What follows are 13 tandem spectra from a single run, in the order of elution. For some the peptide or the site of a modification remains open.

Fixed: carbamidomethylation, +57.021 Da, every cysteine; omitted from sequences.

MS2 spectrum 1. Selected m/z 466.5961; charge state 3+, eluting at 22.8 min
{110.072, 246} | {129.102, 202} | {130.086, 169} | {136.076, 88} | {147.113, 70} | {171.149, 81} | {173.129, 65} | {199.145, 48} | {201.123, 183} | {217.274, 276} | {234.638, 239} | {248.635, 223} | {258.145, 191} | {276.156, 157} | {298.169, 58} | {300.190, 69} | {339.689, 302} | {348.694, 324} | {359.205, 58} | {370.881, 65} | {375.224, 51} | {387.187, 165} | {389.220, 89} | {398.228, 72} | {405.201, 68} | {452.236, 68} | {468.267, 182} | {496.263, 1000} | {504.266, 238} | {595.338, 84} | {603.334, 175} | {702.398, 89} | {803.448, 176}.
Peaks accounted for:
y1	147.113
y2	276.156
y3	405.201
y4	504.266
y5	603.334
y6	702.398
y7	803.448
b3	359.205
b4	496.263
b4^2	248.635
b5	595.338
b5^2	298.169
b6^2	348.694
b7^2	398.228
y1-H2O	129.102
y1-NH3	130.086
y2-H2O	258.145
y3-H2O	387.187
b6-H2O^2	339.689
b7-H2O^2	389.220
a4	468.267
int. VV-CO	171.149
int. VT-CO	173.129
int. VV	199.145
int. VT	201.123
int. VTV	300.190
imm. H	110.072
Interpretation: RTTHVTVVVEEK - 99%
Mods: none
Monoisotopic mass: 1396.7674 Da
Precursor error: -0.7 ppm
Cleavages seen: 9 of 11
Measured neutral mass: 1396.766 Da

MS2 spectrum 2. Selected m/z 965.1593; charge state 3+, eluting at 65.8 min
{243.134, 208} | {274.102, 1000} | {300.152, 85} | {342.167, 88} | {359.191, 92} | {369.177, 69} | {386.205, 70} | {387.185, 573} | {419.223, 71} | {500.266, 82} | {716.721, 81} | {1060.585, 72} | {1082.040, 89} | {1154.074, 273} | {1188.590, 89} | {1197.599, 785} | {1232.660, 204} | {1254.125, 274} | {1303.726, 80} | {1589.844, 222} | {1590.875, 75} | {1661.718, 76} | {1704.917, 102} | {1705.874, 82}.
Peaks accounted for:
y9	1060.585
y11	1232.660
y12	1303.726
y15	1589.844
y16	1704.917
y20^2	1082.040
y22^2	1154.074
y23^2	1197.599
y24^2	1254.125
b3	274.102
b4	387.185
b5	500.266
y3-H2O	386.205
y23-H2O^2	1188.590
b4-H2O	369.177
a4	359.191
int. EL	243.134
int. GEL	300.152
Interpretation: SGELLSGSTEEVDTGKAATSLLTNKEQK - 90%
Mods: none
Monoisotopic mass: 2892.4564 Da
Precursor error: -0.1 ppm
Cleavages seen: 10 of 27
Measured neutral mass: 2892.456 Da

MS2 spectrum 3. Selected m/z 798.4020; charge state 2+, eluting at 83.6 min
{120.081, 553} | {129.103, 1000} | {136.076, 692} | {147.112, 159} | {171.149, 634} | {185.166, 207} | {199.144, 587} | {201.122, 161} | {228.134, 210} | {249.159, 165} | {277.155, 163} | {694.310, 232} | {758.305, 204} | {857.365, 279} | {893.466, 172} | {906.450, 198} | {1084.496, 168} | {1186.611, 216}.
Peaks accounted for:
y1	147.112
y6	758.305
y7	857.365
y9	1084.496
b2	199.144
y1-H2O	129.103
y2-NH3	277.155
y8-CH4SO	906.450
a2	171.149
int. LN	228.134
imm. F	120.081
Interpretation: VVEALNLVDM[+15.9949]SDFK - 90%
Mods: oxidation on M10
Monoisotopic mass: 1594.7913 Da
Precursor error: -1.1 ppm
Cleavages seen: 5 of 13
Measured neutral mass: 1594.789 Da

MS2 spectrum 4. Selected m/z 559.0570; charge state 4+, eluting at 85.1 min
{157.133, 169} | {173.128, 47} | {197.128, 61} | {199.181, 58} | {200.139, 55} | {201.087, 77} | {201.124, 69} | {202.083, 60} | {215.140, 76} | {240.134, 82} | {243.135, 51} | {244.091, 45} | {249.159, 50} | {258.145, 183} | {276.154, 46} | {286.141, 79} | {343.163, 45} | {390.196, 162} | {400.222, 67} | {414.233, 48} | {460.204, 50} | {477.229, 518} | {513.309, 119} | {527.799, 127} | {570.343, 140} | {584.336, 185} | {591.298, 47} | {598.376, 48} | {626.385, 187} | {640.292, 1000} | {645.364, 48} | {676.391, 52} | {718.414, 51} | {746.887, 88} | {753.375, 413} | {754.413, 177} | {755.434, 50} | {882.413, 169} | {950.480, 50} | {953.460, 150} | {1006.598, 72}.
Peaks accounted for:
y2	276.154
y3	390.196
y4	477.229
y5	640.292
y6	753.375
y7	882.413
y8	953.460
b4	400.222
b5	513.309
b6	626.385
b10^2	527.799
b11^2	584.336
b13^2	676.391
y2-H2O	258.145
y4-NH3	460.204
int. AE	201.087
int. SN	202.083
int. EI-CO	215.140
int. EI	243.135
int. NE	244.091
int. GDL	286.141
int. KGDL	414.233
Interpretation: KVGDLIQKGDLLAEIYSNEK - 99%
Mods: none
Monoisotopic mass: 2232.2002 Da
Precursor error: -0.6 ppm
Cleavages seen: 12 of 19
Measured neutral mass: 2232.199 Da

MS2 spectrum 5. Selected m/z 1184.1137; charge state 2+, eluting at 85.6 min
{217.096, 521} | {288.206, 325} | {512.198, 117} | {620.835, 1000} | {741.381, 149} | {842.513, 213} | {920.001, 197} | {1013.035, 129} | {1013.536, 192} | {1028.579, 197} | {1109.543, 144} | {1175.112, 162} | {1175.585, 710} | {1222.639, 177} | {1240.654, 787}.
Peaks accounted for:
y2	288.206
y7	842.513
y9	1028.579
y11	1240.654
y11^2	620.835
y17^2	920.001
y19^2	1013.035
b7	741.381
y11-H2O	1222.639
b5-NH3	512.198
b11-H2O	1109.543
p-H2O^2	1175.112
p-NH3^2	1175.585
y19^2 M+1	1013.536
Interpretation: QVDADVLVATDPDADRLGVEIR - 90%
Mods: none
Monoisotopic mass: 2366.2078 Da
Precursor error: +2.1 ppm
Cleavages seen: 7 of 21
Measured neutral mass: 2366.213 Da

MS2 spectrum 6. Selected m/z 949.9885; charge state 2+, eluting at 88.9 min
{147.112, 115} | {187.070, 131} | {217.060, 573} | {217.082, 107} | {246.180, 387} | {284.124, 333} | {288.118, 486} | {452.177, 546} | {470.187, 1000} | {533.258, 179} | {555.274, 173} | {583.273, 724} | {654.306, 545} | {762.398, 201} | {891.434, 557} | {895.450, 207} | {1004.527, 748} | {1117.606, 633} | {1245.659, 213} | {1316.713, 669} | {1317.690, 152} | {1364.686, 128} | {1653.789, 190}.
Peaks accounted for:
y1	147.112
y2	246.180
y5	533.258
y7	762.398
y8	891.434
y9	1004.527
y10	1117.606
y11	1245.659
y12	1316.713
b3	284.124
b5	470.187
b6	583.273
b7	654.306
b9	895.450
b16	1653.789
b5-H2O	452.177
a6	555.274
int. EG	187.070
int. TEG	288.118
Interpretation: [-17.0265]-QATEGLAQLIETKGDDVK - 99%
Mods: cyclisation to pyroglutamate on the N-terminus
Monoisotopic mass: 1897.9633 Da
Precursor error: -0.4 ppm
Cleavages seen: 11 of 17
Measured neutral mass: 1897.962 Da

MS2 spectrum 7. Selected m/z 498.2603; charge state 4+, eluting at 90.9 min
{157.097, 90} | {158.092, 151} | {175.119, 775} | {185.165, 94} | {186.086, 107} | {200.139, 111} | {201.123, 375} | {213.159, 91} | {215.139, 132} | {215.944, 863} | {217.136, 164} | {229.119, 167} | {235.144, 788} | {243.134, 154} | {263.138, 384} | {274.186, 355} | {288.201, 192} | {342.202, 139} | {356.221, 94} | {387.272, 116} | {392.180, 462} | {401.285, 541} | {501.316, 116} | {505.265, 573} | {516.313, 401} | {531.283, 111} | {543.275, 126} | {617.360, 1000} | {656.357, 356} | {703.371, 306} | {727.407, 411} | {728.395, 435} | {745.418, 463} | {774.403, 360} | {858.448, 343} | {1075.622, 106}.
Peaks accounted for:
y1	175.119
y2	274.186
y3	387.272
y4	501.316
y6	703.371
y7	774.403
b2	200.139
b5	543.275
b6	656.357
y1-NH3	158.092
b5-H2O^2	263.138
Interpretation: AKIDDLVANFEASDNIVR - 99%
Mods: none
Monoisotopic mass: 1989.0167 Da
Precursor error: -2.3 ppm
Cleavages seen: 9 of 17
Measured neutral mass: 1989.012 Da
Likely interfering peptide: YVELIMQTDIIR (3+, m/z 498.61): y2 288.201, b3 392.180, y3 401.285, b4 505.265, y4 516.313, y5 617.360, y6 745.418

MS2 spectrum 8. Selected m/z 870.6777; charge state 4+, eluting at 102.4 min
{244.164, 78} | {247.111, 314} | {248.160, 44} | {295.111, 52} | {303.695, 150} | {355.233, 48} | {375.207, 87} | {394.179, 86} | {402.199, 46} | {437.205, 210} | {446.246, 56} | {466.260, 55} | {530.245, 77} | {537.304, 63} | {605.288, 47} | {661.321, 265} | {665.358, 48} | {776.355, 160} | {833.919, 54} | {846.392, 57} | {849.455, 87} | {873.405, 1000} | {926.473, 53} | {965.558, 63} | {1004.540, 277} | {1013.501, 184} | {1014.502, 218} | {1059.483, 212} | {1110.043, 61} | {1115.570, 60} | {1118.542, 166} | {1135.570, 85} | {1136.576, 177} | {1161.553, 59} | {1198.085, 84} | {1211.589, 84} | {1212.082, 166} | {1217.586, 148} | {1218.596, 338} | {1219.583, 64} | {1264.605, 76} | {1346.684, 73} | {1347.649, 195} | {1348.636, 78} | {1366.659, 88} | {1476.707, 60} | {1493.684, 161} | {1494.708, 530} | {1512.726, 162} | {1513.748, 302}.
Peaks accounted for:
y5	661.321
y6	776.355
y7	873.405
y7^2	437.205
y8	1059.483
y8^2	530.245
y17^2	1110.043
Interpretation: NGKTWTQSTEKDFRPLLMTWWPDQETQR - 60% / none of these - 40%
Measured neutral mass: 3478.682 Da
Likely interfering peptide: VM[+15.9949]FEGFSNFQAFATK (2+, m/z 870.40): b2 247.111, y2 248.160, b3 394.179, y5 537.304, y6 665.358, y8 926.473, y9 1013.501, y11 1217.586

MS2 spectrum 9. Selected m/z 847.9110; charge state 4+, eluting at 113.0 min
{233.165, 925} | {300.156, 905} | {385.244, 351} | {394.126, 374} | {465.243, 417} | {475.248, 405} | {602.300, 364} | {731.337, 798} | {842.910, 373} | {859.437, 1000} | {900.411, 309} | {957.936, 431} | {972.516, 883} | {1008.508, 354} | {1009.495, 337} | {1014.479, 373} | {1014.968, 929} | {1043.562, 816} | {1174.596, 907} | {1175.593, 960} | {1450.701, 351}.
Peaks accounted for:
y4	465.243
y5	602.300
y6	731.337
y7	859.437
y8	972.516
y9	1043.562
y10	1174.596
y12	1450.701
y14^2	842.910
y15^2	900.411
y16^2	957.936
y17^2	1014.479
b10	1175.593
Interpretation: LALFEEKNETWLDDYAEFMAIKEHFGNK - 90%
Mods: none
Monoisotopic mass: 3387.6122 Da
Precursor error: +0.8 ppm
Cleavages seen: 13 of 27
Measured neutral mass: 3387.615 Da

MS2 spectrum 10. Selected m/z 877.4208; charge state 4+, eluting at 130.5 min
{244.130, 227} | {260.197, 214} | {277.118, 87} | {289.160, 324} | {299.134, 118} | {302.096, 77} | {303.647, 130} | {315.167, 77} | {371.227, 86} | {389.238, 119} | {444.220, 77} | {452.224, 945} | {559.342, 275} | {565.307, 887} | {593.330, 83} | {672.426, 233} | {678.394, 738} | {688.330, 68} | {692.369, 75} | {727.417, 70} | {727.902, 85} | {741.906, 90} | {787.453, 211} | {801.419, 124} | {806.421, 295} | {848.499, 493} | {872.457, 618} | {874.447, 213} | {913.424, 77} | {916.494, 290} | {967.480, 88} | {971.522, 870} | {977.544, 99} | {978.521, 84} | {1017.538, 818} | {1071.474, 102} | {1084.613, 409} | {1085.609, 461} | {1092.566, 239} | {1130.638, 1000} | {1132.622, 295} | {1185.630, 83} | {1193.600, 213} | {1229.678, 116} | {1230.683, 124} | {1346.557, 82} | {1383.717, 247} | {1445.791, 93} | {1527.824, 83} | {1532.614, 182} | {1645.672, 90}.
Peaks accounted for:
y3	289.160
y4	452.224
y5	565.307
y6	678.394
y8	848.499
y9	977.544
y10	1092.566
y11	1193.600
b3	244.130
b4	315.167
b10	1071.474
b5-H2O	444.220
int. DEG	302.096
Interpretation: TAAAFFEFEGLPAYHTGDLGSMTDEGLLLYGGR - 90%
Mods: none
Monoisotopic mass: 3505.6500 Da
Precursor error: +1.2 ppm
Cleavages seen: 11 of 32
Measured neutral mass: 3505.654 Da

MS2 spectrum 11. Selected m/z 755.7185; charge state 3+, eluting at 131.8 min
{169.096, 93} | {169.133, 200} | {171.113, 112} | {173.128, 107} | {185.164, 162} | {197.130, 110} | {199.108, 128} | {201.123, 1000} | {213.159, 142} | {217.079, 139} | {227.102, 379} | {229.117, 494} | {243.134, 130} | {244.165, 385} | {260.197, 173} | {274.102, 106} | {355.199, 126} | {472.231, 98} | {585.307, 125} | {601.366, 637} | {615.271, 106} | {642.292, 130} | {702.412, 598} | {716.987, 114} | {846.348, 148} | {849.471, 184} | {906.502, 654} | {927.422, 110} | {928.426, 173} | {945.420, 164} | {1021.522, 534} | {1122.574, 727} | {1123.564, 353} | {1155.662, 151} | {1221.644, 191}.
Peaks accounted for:
y2	260.197
y6	601.366
y7	702.412
y8	849.471
y9	906.502
y10	1021.522
y11	1122.574
y12	1221.644
b2	229.117
b6-H2O	642.292
b9-H2O	927.422
a2	201.123
int. VA	171.113
int. VL-CO	185.164
int. VL	213.159
int. TD	217.079
int. TDG	274.102
Interpretation: DLMNSVADVVVTDGFTGNAVLK - 90%
Mods: none
Monoisotopic mass: 2264.1358 Da
Precursor error: -1.0 ppm
Cleavages seen: 9 of 21
Measured neutral mass: 2264.134 Da

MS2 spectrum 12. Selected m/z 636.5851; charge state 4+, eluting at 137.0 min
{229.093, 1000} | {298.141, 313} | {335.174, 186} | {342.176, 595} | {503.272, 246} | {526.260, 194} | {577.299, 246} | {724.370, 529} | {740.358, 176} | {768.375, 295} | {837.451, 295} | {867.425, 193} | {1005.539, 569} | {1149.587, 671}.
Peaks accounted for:
y3	335.174
y5	577.299
y6	724.370
y7	837.451
y9	1005.539
y9^2	503.272
y11	1149.587
b2	229.093
b3	342.176
b5	526.260
b8	867.425
Interpretation: NNIPSNNLVDTVIGSPALFLEGMK - 90%
Mods: none
Monoisotopic mass: 2542.3101 Da
Precursor error: +0.5 ppm
Cleavages seen: 10 of 23
Measured neutral mass: 2542.311 Da

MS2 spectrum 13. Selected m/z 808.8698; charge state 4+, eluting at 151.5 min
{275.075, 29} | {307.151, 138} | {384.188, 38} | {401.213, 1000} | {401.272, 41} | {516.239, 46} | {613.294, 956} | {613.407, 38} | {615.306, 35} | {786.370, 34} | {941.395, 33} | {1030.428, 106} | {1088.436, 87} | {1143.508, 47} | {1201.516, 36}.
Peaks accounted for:
y3	401.213
y4	516.239
y5	613.294
y5^2	307.151
b8	786.370
b10	1030.428
b11	1143.508
y3-NH3	384.188
y10-NH3	1201.516
Interpretation: ALEGDTAQEDIIM[+15.9949]ELMHTVDDYIPDPER - 30% / ALEGDTAQEDIIMELM[+15.9949]HTVDDYIPDPER - 30% / none of these - 40%
Measured neutral mass: 3231.450 Da

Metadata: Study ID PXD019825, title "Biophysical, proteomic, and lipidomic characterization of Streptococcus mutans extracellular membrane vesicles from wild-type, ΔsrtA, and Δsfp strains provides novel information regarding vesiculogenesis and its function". The specimen is from Streptococcus mutans serotype C. Recorded for this sample: material: cytoplasmic membrane; medium: Terleckyj defined medium; genotype: srtA deletion. The peptides come from proteins digested with trypsin. Data were collected on Q Exactive HF.